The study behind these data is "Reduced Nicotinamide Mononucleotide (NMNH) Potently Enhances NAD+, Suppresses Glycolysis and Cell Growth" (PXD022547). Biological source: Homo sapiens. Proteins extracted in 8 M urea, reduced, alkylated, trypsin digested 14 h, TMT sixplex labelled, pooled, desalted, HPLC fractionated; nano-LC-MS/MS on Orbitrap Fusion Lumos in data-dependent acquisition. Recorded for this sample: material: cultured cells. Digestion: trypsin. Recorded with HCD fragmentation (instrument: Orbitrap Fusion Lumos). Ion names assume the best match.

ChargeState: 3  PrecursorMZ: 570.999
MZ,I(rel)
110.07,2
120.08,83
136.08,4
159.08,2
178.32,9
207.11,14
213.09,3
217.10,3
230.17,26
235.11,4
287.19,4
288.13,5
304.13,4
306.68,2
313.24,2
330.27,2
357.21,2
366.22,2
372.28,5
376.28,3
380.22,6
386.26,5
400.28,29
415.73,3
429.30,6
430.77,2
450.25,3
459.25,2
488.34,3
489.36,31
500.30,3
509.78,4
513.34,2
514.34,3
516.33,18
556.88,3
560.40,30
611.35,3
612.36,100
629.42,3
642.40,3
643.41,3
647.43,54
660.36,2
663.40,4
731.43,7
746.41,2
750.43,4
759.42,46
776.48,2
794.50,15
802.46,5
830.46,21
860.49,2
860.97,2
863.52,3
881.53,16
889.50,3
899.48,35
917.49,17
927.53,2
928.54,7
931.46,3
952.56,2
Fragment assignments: 489.36 y2 | 560.40 y3 | 647.43 y4 | 794.50 y5 | 881.53 y6 | 952.56 y7 | 287.19 b1 | 400.28 b2 | 612.36 b4 | 759.42 b5 | 830.46 b6 | 917.49 b7 | 629.42 y4-H2O | 776.48 y5-H2O | 863.52 y6-H2O | 899.48 b7-H2O | 372.28 a2 | 731.43 a5 | 802.46 a6 | 889.50 a7 | 159.08 int AS | 207.11 int SF-CO | 213.09 int PD | 217.10 int SF-H2O | 235.11 int SF | 429.30 int AK[+229.1629] | 516.33 int SAK[+229.1629] | 663.40 int FSAK[+229.1629] | 120.08 Imm-F | 230.17 tag ion
Candidates:
* [+229.1629]-GLPDFASFSAK[+229.1629]L	99%
Share of listed intensity explained: 84%
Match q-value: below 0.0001
Protein match: Peroxisomal 2,4-dienoyl-CoA reductase [(3E)-enoyl-CoA-producing] (DECR2, Q9NUI1)
Location: 281-292
Species: Homo sapiens
Measured neutral mass: 1709.975 Da
Residues the ladder does not order: P3-D4, K11-L12